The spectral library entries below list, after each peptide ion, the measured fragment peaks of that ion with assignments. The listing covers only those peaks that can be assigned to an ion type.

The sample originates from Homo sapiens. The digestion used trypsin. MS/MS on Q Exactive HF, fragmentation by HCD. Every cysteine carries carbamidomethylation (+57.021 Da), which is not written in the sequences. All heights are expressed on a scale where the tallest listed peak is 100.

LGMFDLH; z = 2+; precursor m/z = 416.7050
104.053 35 Imm-M
110.071 26 Imm-H
120.081 27 Imm-F
143.118 20 a_2
156.076 100 y_1
161.074 5 int. GM-28
171.112 24 b_2
189.069 7 int. GM
251.150 6 y_2-18
263.102 5 int. FD
269.160 38 y_2
384.186 14 y_3
394.141 11 int. MFD
451.163 10 int. GMFD
531.255 23 y_4
662.295 8 y_5
719.316 31 y_6
Estimated confidence: confident

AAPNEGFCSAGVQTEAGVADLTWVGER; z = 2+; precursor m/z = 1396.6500
175.119 37 y_1
212.103 36 int. PN
304.161 8 y_2
341.145 51 int. PNE
361.182 100 y_3
398.166 19 int. PNEG
460.250 40 y_4
483.219 8 b_5
545.236 15 int. PNEGF
646.330 39 y_5
670.287 7 b_7-17
687.313 8 b_7
705.264 10 int. PNEGFC
747.378 31 y_6
860.461 38 y_7
975.491 19 y_8
1046.526 37 y_9
1145.602 7 y_10
1202.614 28 y_11
1273.652 24 y_12
1317.104 9 y_25-17^2+
1325.618 8 y_25^2+
1402.690 11 y_13
1403.699 11 y_13 M+1
1503.742 17 y_14
1504.741 19 y_14 M+1
1614.782 9 y_15-17
1631.802 17 y_15
1632.800 20 y_15 M+1
1787.901 15 y_17
1788.891 21 y_17 M+1
Estimated confidence: confident